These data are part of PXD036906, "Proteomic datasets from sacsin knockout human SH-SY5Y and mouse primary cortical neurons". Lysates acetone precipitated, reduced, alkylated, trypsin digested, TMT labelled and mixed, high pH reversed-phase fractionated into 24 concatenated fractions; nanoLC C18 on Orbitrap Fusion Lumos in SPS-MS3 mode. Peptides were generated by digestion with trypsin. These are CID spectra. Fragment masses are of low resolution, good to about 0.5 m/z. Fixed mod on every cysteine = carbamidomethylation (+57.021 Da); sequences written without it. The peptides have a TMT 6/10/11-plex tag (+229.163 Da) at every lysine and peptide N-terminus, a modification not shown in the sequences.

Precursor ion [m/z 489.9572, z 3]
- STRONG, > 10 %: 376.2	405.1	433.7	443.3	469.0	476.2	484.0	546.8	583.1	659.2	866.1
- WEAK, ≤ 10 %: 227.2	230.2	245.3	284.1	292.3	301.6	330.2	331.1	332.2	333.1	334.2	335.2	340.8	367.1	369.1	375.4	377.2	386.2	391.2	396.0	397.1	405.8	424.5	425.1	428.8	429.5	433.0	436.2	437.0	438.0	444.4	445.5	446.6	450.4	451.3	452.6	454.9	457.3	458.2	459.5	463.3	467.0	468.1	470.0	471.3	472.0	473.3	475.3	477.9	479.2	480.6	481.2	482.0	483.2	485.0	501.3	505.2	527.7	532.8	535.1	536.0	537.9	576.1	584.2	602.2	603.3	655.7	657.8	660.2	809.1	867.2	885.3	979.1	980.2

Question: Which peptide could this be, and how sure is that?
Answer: HTDPEGIIK [0.99]

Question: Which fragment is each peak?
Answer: 376.2 y1; 602.2 y3; 659.2 y4; 443.3 y6²⁺; 583.1 b3; 809.1 b5; 405.1 b5²⁺; 866.1 b6; 433.7 b6²⁺; 546.8 b8²⁺; 484.0 precursor-H2O³⁺; 377.2 y1 isotope; 603.3 y3 isotope; 660.2 y4 isotope; 867.2 b6 isotope